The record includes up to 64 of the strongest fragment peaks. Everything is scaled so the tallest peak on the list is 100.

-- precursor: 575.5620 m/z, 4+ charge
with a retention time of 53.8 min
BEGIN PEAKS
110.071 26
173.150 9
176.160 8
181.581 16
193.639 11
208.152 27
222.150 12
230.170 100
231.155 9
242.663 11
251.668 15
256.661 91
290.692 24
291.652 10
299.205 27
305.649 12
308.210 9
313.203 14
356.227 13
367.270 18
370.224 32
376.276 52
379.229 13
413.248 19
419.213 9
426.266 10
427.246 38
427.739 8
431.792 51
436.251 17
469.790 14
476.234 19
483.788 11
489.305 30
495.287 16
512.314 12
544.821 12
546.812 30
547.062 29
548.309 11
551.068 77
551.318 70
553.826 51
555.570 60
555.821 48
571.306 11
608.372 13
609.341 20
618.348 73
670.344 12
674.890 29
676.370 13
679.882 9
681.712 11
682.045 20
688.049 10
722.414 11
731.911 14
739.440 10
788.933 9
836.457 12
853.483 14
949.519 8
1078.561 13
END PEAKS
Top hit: [TMT6plex]-RGS[Phospho]INNLEEDEK[TMT6plex]K[TMT6plex] (prob. 99%)
Molecular formula: C86[13C]12H167N23[15N]3O34P | Precursor error: -0.0 ppm | Cleavages seen: 12 of 12 | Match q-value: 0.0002 | From protein: Glutamate dehydrogenase, putative (PF3D7_0802000, Q8IAM0) | Stretches of unproven order: none
Assignments: 376.276 -> y1+, 367.270 -> y2++, 431.792 -> y3++, 489.305 -> y4++, 553.826 -> y5++, 618.348 -> y6++, 674.890 -> y7++, 731.911 -> y8++, 788.933 -> y9++, 193.639 -> b1++, 222.150 -> b2++, 305.649 -> b3++, 419.213 -> b5++, 476.234 -> b6++, 544.821 -> y5-H2O++, 609.341 -> y6-H2O++, 426.266 -> b2-NH3+, 512.314 -> b3-H3PO4+, 256.661 -> b3-H3PO4++, 313.203 -> b4-H3PO4++, 739.440 -> b5-H3PO4+, 370.224 -> b5-H3PO4++, 853.483 -> b6-H3PO4+, 427.246 -> b6-H3PO4++, 483.788 -> b7-H3PO4++, 548.309 -> b8-H3PO4++, 670.344 -> b10-H3PO4++, 551.068 -> precursor-H3PO4++++, 571.306 -> precursor-NH3++++, 230.170 -> tag ion, 551.318 -> precursor-H3PO4++++ iso1

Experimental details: The sample was taken from Plasmodium falciparum 3D7. Recorded for this sample: strain: 3D7 DiCre PP7-HA:loxP; material: schizonts (saponin-lysed parasite pellet); medium: RPMI 1640 with Albumax II in human erythrocytes; extract: SMOAC phosphopeptide enrichment, basic reversed-phase fractionation; tmt channels: vehicle (DMSO) vs rapamycin-induced PP7 disruption, 5 each; fraction: fraction 4. Digested with trypsin. Instrument and fragmentation method: Orbitrap Eclipse, HCD.